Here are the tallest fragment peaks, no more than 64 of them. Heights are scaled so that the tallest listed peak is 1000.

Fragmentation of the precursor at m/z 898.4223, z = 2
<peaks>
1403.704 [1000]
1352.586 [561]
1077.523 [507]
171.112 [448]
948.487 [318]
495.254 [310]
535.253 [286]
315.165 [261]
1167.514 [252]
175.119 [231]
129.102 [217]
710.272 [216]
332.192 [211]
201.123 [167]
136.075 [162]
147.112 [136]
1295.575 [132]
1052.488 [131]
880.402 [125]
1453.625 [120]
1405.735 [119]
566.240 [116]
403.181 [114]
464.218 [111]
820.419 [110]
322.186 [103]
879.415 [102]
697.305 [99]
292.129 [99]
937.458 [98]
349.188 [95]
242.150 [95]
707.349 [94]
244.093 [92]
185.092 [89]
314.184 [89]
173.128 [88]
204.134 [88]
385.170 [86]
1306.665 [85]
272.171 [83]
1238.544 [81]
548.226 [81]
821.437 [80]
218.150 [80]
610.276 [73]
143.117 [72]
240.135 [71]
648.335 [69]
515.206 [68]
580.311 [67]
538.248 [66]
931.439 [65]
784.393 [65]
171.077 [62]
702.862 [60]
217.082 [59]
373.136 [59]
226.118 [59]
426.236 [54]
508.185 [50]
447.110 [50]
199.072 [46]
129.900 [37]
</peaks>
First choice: VAATTGGADDSTTIADMAK (secure, 99%)
Mods: none; Molecular formula: C72H122N20O31S; Calculated monoisotopic mass: 1794.8306 Da; Precursor mass error: -0.3 ppm; Bond coverage: 15 of 18; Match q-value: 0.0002; Protein: E1 ubiquitin-activating enzyme (410958, A0A7M7R561); Position in protein: 20-38; Organism: Apis mellifera; Neutral mass: 1794.830 Da; Residues whose order the peaks leave open: V1-A2, S11-T13
Peak annotations:
  129.102 y1-H2O
  143.117 a2
  147.112 y1
  171.112 b2
  201.123 y2-NH3
  218.150 y2
  242.150 b3
  244.093 int. GAD
  349.188 y3
  426.236 b5-H2O
  464.218 y4
  535.253 y5
  648.335 y6
  937.458 y9
  1052.488 y10
  1167.514 y11
  1238.544 y12
  1295.575 y13
  1352.586 y14
  1453.625 y15
Probably co-isolated: SSSEPTKEQLQQEFR/2 at m/z 897.43, with y1 175.119, y2 322.186, y5 707.349, y7 948.487, y8 1077.523, y10 1306.665

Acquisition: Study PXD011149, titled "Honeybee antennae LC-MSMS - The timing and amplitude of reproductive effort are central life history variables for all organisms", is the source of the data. Biological source: Apis mellifera. Protease for the digest: trypsin. Mass spectrometer used: Q Exactive.